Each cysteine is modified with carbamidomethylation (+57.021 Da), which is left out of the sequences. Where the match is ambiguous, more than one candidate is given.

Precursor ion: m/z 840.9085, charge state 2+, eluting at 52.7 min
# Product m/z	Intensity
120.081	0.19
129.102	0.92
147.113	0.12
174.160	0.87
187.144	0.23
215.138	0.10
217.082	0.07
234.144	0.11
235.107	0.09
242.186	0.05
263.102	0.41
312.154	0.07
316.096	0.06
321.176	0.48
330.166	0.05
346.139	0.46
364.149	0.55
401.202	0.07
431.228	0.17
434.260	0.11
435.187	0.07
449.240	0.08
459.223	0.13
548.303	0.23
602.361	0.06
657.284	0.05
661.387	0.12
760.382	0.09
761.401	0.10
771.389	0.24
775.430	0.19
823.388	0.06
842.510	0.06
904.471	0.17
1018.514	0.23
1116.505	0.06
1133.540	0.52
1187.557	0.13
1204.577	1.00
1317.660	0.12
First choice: FDTIADNENLNISSK
Chance of being right: 99%
Other possibilities: none
Elemental formula: C71H113N19O28
Calculated mass: 1679.8002 Da
Error: +1.3 ppm
Cleavages seen: 13 of 14
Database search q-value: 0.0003
Peak labels: imm F = 120.081, y1-H2O = 129.102, y1 = 147.113, internal TI-CO = 187.144, internal TI = 215.138, internal DT = 217.082, y2 = 234.144, a2 = 235.107, b2 = 263.102, internal DTI-H2O = 312.154, y3 = 321.176, internal DTI = 330.166, b3-H2O = 346.139, b3 = 364.149, internal DTIA = 401.202, y4 = 434.260, b4-H2O = 459.223, y5 = 548.303, y6 = 661.387, y7 = 775.430, y8 = 904.471, y9 = 1018.514, y10 = 1133.540, y11-NH3 = 1187.557, y11 = 1204.577, y12 = 1317.660

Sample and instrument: Digestion: trypsin. Mass spectrometer used: Q Exactive HF.